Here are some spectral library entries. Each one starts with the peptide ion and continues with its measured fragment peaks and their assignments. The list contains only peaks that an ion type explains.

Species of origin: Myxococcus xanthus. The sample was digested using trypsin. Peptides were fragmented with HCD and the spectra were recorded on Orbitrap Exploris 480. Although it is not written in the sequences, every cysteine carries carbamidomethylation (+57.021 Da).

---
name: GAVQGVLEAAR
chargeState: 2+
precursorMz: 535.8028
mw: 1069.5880
mz_array: [285.158, 317.193, 356.191, 396.185, 413.232, 422.239, 446.236, 526.799, 542.294, 559.319, 715.409, 826.443, 843.467, 879.456, 942.541]
intensity_array: [79, 143, 28, 50, 269, 56, 177, 20, 23, 369, 1000, 208, 455, 171, 35]
assignment: ["internal VQG", "y(3)", "b(4)", "b(5)-NH3", "y(8)-H2O^2", "y(8)^2", "y(4)", "precursor-H2O^2", "y(5)-NH3", "y(5)", "y(7)", "y(8)-NH3", "y(8)", "b(10)-NH3", "y(9)"]
Est. probability: 99%

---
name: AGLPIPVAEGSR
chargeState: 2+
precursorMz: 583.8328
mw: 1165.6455
mz_array: [262.151, 268.167, 310.213, 311.211, 319.172, 339.202, 358.190, 414.732, 424.292, 448.216, 452.289, 463.262, 519.253, 519.801, 618.321, 697.368, 715.373, 828.459, 925.510]
intensity_array: [10, 15, 31, 34, 30, 115, 356, 13, 63, 17, 35, 54, 88, 13, 36, 14, 1000, 56, 381]
assignment: ["y(2)", "internal GLP", "internal IPV", "a(4)", "y(3)", "b(4)", "y(7)^2", "y(8)^2", "a(5)", "y(4)", "b(5)", "y(9)^2", "y(5)", "y(10)^2", "y(6)", "y(7)-H2O", "y(7)", "y(8)", "y(9)"]
Est. probability: 99%

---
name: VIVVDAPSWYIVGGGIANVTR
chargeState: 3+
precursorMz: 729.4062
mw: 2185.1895
mz_array: [276.166, 312.228, 314.170, 371.170, 472.269, 489.279, 534.237, 560.317, 597.362, 647.323, 673.398, 746.386, 781.448, 787.441, 827.443, 844.463, 943.534, 949.517, 967.526, 1056.616, 1130.594, 1219.675, 1589.858]
intensity_array: [46, 137, 37, 37, 40, 86, 71, 239, 89, 58, 59, 55, 51, 338, 44, 1000, 449, 56, 114, 115, 146, 68, 36]
assignment: ["y(2)", "b(3)", "internal VVD", "internal PSW", "y(10)^2", "y(4)", "internal PSWY", "y(5)", "b(6)", "internal PSWYI", "y(6)", "internal PSWYIV", "b(8)", "y(8)", "y(9)-NH3", "y(9)", "y(10)", "b(9)-H2O", "b(9)", "y(11)", "b(10)", "y(12)", "y(15)"]
Est. probability: 99%